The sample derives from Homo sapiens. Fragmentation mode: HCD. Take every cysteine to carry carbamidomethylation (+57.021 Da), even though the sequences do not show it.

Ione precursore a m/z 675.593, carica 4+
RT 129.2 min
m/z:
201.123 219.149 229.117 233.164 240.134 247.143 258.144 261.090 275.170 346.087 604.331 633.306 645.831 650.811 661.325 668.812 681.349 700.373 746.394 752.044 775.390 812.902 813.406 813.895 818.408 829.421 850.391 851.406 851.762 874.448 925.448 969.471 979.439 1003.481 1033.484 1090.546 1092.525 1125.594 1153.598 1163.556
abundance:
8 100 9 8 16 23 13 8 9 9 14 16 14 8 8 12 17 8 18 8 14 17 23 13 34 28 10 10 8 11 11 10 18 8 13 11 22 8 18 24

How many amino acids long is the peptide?
The peptide is 23 residues long.

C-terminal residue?
Lysine [K].

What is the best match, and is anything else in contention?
{"FVEAFPIRDPNLHAIEMDSEIQK": "secure"}

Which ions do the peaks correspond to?
201.123 -> int(VE-CO) | 219.149 -> a2 | 229.117 -> int(VE) | 247.143 -> b2 | 258.144 -> y2-NH3 | 261.090 -> int(EM) | 275.170 -> y2 | 604.331 -> y5 | 650.811 -> y11^2 | 700.373 -> b12^2 | 775.390 -> y20^3 | 812.902 -> y14^2 | 813.406 -> y14^2 iso1 | 818.408 -> y21^3 | 850.391 -> y7 | 851.762 -> b22^3 | 979.439 -> y8 | 1092.525 -> y9 | 1153.598 -> y20-H2O^2 | 1163.556 -> y10

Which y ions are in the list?
y2, y5, y7, y8, y9, y10, y11, y14, y20 and y21.